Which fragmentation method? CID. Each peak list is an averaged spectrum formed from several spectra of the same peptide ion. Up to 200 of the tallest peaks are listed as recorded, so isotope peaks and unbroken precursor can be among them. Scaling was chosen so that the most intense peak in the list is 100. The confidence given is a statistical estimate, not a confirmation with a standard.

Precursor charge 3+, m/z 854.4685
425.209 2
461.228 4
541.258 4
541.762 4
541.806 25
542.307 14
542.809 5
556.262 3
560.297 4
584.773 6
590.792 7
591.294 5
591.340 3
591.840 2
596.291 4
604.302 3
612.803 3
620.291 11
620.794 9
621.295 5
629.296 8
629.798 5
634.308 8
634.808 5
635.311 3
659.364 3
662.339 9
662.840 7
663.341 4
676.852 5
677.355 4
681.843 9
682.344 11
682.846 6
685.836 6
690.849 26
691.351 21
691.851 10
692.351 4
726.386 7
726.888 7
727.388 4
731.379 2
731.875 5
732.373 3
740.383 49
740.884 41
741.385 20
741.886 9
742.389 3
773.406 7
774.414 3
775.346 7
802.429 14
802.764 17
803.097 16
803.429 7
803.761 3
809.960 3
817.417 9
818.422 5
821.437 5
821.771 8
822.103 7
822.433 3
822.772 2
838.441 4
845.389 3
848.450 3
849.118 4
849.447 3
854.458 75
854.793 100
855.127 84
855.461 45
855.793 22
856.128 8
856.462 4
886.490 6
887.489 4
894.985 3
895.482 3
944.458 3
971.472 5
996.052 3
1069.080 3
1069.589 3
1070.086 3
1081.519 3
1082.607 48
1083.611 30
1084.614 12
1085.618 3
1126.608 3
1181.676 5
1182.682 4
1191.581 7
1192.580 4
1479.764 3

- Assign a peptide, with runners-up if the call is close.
  * VGPGNFC[Carbamidomethyl]LVHVSLVPVLNVVGEQK, probability 0.99

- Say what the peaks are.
  425.209 (b5), 461.228 (y4), 541.258 (b10^2), 541.762 (b10^2 13C), 541.806 (y10^2), 542.307 (y10^2 13C), 542.809 (y10^2 13C2), 560.297 (y5), 590.792 (b11^2), 591.294 (b11^2 13C), 591.340 (y11^2), 591.840 (y11^2 13C), 634.308 (b12^2), 634.808 (b12^2 13C), 635.311 (b12^2 13C2), 659.364 (y6), 681.843 (b13-H2O^2), 682.344 (b13-NH3^2), 682.846 (b13-NH3^2 13C), 690.849 (b13^2), 691.351 (b13^2 13C), 691.851 (b13^2 13C2), 692.351 (b13^2 13C3), 731.379 (b14-H2O^2), 731.875 (b14-NH3^2), 732.373 (b14-NH3^2 13C), 740.383 (b14^2), 740.884 (b14^2 13C), 741.385 (b14^2 13C2), 741.886 (b14^2 13C3), 773.406 (y7), 774.414 (y7 13C), 802.429 (y22^3), 802.764 (y22^3 13C), 803.097 (y22^3 13C2), 803.429 (y22^3 13C3), 821.437 (y23^3), 821.771 (y23^3 13C), 822.103 (y23^3 13C2), 822.433 (y23^3 13C3), 838.441 (b16^2), 845.389 (b8), 848.450 (prec-H2O^3), 854.458 (prec^3), 854.793 (prec^3 13C), 855.127 (prec^3 13C2), 855.461 (prec^3 13C3), 886.490 (y8), 887.489 (y8 13C), 894.985 (b17^2), 895.482 (b17^2 13C), 944.458 (b9), 1069.080 (y19^2), 1069.589 (y19^2 13C), 1070.086 (y19^2 13C2), 1081.519 (b10), 1082.607 (y10), 1083.611 (y10 13C), 1084.614 (y10 13C2), 1085.618 (y10 13C3), 1181.676 (y11), 1182.682 (y11 13C), 1479.764 (b14)